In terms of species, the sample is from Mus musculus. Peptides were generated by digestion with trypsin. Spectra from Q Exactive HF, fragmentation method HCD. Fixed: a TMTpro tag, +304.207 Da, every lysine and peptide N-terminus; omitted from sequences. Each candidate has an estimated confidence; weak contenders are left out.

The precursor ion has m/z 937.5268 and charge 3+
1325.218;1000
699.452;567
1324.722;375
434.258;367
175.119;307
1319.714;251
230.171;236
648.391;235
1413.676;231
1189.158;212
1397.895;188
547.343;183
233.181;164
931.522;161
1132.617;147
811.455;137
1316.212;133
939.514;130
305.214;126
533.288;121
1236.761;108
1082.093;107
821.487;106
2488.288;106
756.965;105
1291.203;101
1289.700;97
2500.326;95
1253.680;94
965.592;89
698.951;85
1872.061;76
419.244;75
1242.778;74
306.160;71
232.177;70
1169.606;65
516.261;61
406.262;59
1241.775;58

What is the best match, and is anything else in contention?
- ELTYQTEEDKKNLMR, probability 99%

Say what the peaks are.
y1 175.119, y2 306.160, y3 419.244, y4 533.288, y5 965.592, y6 1397.895, y6^2+ 699.452, y7^2+ 756.965, y8^2+ 821.487, y10 1872.061, y12^2+ 1082.093, y13^2+ 1132.617, y14^2+ 1189.158, b1 434.258, b2 547.343, b3 648.391, b4 811.455, b5 939.514, b7 1169.606, b9 1413.676, y4-NH3 516.261, a1 406.262, prec-H2O^3+ 931.522, tag ion 305.214

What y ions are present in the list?
y1, y2, y3, y4, y5, y6, y7, y8, y10, y12, y13 and y14.

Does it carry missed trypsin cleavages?
2, C-terminal to K10 and K11.

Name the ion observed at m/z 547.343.
You are looking at b2 at m/z 547.343, which corresponds to the first 2 residues (EL), charge 1+.

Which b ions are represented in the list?
b1, b2, b3, b4, b5, b7 and b9.